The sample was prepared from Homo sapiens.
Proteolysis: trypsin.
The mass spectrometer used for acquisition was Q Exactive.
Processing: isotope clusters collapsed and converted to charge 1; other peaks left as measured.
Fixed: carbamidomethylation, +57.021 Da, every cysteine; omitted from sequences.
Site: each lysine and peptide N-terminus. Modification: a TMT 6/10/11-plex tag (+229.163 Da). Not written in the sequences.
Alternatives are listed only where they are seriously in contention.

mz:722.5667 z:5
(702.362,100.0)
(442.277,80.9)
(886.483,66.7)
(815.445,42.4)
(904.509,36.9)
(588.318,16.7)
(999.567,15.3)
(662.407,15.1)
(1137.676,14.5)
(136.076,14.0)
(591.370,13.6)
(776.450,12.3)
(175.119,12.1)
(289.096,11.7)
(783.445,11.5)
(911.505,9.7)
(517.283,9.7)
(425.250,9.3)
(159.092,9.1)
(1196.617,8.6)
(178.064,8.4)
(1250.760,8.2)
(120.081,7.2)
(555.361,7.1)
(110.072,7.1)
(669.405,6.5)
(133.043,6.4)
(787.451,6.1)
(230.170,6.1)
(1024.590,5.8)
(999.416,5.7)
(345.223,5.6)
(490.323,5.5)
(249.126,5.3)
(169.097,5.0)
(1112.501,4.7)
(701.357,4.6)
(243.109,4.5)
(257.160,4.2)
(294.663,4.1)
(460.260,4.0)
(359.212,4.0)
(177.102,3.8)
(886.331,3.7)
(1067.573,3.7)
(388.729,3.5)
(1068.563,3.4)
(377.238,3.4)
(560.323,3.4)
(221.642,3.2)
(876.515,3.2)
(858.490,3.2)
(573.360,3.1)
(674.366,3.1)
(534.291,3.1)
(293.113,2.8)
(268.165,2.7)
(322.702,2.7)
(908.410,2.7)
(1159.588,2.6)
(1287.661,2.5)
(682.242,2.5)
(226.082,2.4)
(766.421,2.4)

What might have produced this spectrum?
ETGANLAICQWGFDDEANHLLLQNNLPAVR, confident

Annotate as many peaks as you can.
702.362 is b5, 442.277 is y4, 886.483 is b7, 815.445 is b6, 588.318 is b4, 999.567 is b8, 1137.676 is y10, 175.119 is y1, 289.096 is internal CQ, 783.445 is y7, 911.505 is y8, 517.283 is b3, 425.250 is y4-17, 159.092 is imm(W), 1250.760 is y11, 120.081 is imm(F), 555.361 is y5, 110.072 is imm(H), 669.405 is y6, 133.043 is imm(C(cam)), 787.451 is a6, 230.170 is tag ion, 1024.590 is y9, 345.223 is y3, 169.097 is internal PA, 243.109 is internal QN, 257.160 is y2-17, 460.260 is b2, 359.212 is b1, 560.323 is a4, 221.642 is y4^2, 858.490 is a7, 674.366 is a5, 268.165 is internal PAV, 1159.588 is b9, 1287.661 is b10, 766.421 is y7-17

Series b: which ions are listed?
b1, b2, b3, b4, b5, b6, b7, b8, b9 and b10.

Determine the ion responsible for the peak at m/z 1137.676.
It is y10 at m/z 1137.676: the last 10 residues (LLQNNLPAVR), charge 1+.